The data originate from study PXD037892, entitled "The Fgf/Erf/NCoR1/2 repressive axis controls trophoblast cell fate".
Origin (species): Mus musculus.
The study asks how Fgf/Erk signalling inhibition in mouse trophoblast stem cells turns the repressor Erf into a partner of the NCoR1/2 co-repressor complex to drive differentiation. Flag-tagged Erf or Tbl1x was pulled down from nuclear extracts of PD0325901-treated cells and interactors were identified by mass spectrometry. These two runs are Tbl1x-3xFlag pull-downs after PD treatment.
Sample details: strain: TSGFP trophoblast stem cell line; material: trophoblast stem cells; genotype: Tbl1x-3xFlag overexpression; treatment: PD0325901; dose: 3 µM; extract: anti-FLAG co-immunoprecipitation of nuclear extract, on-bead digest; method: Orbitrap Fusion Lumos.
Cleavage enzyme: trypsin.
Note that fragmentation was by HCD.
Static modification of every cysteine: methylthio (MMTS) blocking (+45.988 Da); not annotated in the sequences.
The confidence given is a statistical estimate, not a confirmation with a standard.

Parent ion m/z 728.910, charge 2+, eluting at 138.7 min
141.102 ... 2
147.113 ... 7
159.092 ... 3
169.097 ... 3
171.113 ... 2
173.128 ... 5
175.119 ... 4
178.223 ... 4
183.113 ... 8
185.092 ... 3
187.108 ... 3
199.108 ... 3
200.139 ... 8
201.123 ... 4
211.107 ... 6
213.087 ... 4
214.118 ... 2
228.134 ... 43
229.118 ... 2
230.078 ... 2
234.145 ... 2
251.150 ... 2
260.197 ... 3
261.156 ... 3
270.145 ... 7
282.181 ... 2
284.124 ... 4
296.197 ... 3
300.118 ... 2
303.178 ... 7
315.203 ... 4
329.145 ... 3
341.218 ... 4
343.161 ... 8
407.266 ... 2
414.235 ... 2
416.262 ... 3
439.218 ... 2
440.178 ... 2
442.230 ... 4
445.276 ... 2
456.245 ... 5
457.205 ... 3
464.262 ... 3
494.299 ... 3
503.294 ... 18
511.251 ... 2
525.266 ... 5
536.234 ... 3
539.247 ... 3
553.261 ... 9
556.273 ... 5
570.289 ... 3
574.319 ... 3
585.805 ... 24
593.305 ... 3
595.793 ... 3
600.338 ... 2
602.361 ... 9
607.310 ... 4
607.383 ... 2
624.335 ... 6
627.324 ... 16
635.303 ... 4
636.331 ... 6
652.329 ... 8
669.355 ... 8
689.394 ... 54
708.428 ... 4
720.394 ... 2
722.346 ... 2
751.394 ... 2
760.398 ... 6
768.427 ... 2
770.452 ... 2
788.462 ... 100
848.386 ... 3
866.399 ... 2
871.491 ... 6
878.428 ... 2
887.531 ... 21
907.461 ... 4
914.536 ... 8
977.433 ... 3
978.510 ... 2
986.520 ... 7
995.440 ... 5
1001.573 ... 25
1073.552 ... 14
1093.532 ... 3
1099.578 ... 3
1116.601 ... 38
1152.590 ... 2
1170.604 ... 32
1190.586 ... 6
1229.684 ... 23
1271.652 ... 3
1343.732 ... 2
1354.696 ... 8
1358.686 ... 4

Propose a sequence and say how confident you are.
LNLDNVVSVSIGAR
Estimated probability: 99%
Alternative assignments: nothing close

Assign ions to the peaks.
y8+ = 788.462 | y7+ = 689.394 | b2+ = 228.134 | y11+ = 1116.601 | y10+ = 1001.573 | y12+ = 1229.684 | y9+ = 887.531 | y5+ = 503.294 | y6+ = 602.361 | b5-NH3+ = 553.261 | b6-NH3+ = 652.329 | internal-NLD = 343.161 | a2+ = 200.139 | internal-SI-H2O = 183.113 | b6+ = 669.355 | y3+ = 303.178 | b2-NH3+ = 211.107 | b4+ = 456.245 | internal-SI-CO = 173.128 | y1+ = 175.119 | b3+ = 341.218 | internal-LDNV = 442.230 | internal-SI = 201.123 | y4+ = 416.262 | b5+ = 570.289 | y11-NH3+ = 1099.578 | internal-DNV = 329.145 | internal-NLDN = 457.205 | b4-NH3+ = 439.218 | internal-DN = 230.078 | b7-NH3+ = 751.394 | precursor-NH3++ = 720.394 | y8-H2O+ = 770.452 | internal-LD = 229.118 | internal-NV = 214.118 | b7+ = 768.427 | y13+ = 1343.732 | internal-IG = 171.113
Another precursor seems to contribute: VSTPSDYTLSFLK, charge 2, m/z 729.38; its peaks: y1+ = 147.113 | b2+ = 187.108 | y2+ = 260.197 | y3+ = 407.266 | y4+ = 494.299 | y5+ = 607.383 | y6+ = 708.428 | y7+ = 871.491 | y8+ = 986.520 | y9+ = 1073.552 | y10+ = 1170.604 | y11+ = 1271.652 | y12+ = 1358.686